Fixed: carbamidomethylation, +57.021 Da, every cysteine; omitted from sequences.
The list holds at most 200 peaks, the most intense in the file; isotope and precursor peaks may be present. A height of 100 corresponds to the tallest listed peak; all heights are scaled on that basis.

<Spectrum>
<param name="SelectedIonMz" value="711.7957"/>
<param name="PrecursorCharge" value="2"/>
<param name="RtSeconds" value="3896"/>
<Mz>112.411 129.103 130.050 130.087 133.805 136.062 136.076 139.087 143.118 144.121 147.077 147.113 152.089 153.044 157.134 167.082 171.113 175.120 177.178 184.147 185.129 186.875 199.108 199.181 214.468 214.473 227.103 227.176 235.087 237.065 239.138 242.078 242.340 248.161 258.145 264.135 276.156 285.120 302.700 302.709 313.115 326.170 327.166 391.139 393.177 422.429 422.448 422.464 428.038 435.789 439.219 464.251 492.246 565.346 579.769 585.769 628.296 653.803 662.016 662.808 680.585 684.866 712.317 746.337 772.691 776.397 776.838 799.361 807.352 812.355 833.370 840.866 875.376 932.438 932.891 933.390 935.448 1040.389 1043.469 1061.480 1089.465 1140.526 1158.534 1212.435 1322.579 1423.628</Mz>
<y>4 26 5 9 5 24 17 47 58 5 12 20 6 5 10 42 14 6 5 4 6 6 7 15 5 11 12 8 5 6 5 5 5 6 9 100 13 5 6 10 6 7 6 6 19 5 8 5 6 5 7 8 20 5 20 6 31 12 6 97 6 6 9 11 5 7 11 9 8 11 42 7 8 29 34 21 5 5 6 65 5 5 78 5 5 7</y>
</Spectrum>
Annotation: 147.113 is y(1)+, 276.156 is y(2)+, 439.219 is y(3)+, 746.337 is y(6)+, 833.370 is y(7)+, 932.438 is y(8)+, 1061.480 is y(9)+, 1158.534 is y(10)+, 579.769 is y(10)++, 628.296 is y(11)++, 129.103 is y(1)-H2O+, 130.087 is y(1)-NH3+, 258.145 is y(2)-H2O+, 1043.469 is y(9)-H2O+, 1140.526 is y(10)-H2O+, 167.082 is b(2)-H3PO4+, 264.135 is b(3)-H3PO4+, 393.177 is b(4)-H3PO4+, 492.246 is b(5)-H3PO4+, 799.361 is b(8)-H3PO4+, 237.065 is a(2)+, 662.808 is precursor-H3PO4++, 199.108 is internal PE-CO, 227.103 is internal PE, 326.170 is internal PEV, 136.076 is imm. Y
Suggested sequence: S(ph)PPEVSGYSYEK
Confidence: very strong
Error: +1.2 ppm
Matched intensity: 56%
Bonds covered: 9 of 11
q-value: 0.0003
Species: Homo sapiens
Neutral mass: 1421.577 Da

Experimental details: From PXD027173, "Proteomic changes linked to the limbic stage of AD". Derived from Homo sapiens. Postmortem brain regions affected in the limbic stage of Alzheimer's disease (Braak III-IV) were compared with control brains by global proteomics, acetylation stoichiometry and phosphoproteomics. The regions are total hippocampus, CA1, entorhinal cortex and perirhinal cortex. Only 7 runs are deposited here, all from Alzheimer's disease tissue, mostly phosphoproteome runs. Recorded for this sample: material: brain tissue, hippocampal formation; clinical group: Alzheimer's disease (Braak stage III-IV); extract: Fe(III)-IMAC phosphopeptide enrichment. The protease here was trypsin. Instrument and fragmentation method: Q Exactive HF, HCD.